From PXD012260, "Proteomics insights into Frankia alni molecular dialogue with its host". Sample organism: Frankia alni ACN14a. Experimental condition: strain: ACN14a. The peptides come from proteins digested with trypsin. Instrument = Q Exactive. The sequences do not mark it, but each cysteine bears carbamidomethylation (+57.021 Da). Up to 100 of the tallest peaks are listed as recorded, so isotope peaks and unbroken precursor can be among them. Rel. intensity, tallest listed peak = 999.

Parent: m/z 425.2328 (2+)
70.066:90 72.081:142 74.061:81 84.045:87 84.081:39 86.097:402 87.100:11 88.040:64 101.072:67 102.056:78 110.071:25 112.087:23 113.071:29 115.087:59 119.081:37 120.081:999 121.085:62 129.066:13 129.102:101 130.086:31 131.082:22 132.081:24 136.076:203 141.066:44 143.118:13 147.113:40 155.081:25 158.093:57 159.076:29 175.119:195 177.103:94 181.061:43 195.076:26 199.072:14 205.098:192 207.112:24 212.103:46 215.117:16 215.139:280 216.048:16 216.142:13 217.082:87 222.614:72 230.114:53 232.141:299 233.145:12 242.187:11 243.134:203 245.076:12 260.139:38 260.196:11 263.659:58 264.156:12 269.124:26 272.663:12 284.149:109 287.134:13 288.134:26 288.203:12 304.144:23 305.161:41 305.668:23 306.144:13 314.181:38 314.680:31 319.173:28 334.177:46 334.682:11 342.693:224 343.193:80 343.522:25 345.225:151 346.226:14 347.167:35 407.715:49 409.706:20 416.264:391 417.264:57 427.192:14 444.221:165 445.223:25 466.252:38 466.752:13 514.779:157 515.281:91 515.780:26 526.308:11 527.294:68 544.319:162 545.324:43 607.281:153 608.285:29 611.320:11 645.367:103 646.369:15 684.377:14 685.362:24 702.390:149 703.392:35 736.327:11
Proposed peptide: FGTQAGLR (0.99)
Modifications: none
Molecular formula: C37H60N12O11
Precursor mass error: +0.7 ppm
Share of listed intensity explained: 55%
Backbone bonds with an ion: 7 of 7
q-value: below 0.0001
From protein: Cytochrome bc1 complex cytochrome b subunit (qcrB, Q0RFJ4)
Protein positions: 27-34
Annotated peaks: 175.119 y1 | 288.203 y2 | 345.225 y3 | 416.264 y4 | 544.319 y5 | 272.663 y5 2+ | 645.367 y6 | 702.390 y7 | 205.098 b2 | 306.144 b3 | 158.093 y1-NH3 | 527.294 y5-NH3 | 314.181 y6-H2O 2+ | 684.377 y7-H2O | 685.362 y7-NH3 | 342.693 y7-H2O 2+ | 288.134 b3-H2O | 177.103 a2 | 129.066 internal-AG | 131.082 internal-GT-CO | 141.066 internal-GT-H2O | 159.076 internal-GT | 212.103 internal-TQ-H2O | 230.114 internal-TQ | 269.124 internal-GTQ-H2O | 287.134 internal-GTQ | 74.061 imm. T | 84.045 imm. Q-NH3 | 86.097 imm. L/I | 101.072 imm. Q | 112.087 imm. R-NH3 | 120.081 imm. F | 87.100 imm. L/I isotope | 121.085 imm. F isotope | 314.680 y6-H2O 2+ isotope | 343.193 y7-H2O 2+ isotope | 346.226 y3 isotope | 417.264 y4 isotope | 545.324 y5 isotope | 646.369 y6 isotope | 703.392 y7 isotope
Likely interfering peptide: LEYPDGR, 2+, precursor 425.21. Ions: 232.141 y2 | 243.134 b2 | 347.167 y3 | 444.221 y4 | 607.281 y5 | 736.327 y6